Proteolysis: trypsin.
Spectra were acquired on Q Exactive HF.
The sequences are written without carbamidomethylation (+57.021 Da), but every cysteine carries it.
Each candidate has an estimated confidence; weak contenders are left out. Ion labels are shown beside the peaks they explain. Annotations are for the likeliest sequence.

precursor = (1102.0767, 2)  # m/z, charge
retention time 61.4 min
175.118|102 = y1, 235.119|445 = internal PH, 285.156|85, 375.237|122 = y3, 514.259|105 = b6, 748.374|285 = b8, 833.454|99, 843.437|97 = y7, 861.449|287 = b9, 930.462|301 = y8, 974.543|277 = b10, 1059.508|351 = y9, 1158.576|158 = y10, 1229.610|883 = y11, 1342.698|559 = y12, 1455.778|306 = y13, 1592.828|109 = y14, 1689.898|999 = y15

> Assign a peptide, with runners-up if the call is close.
ASGANLPHLIAVESPQQDISR (almost certain, 99%)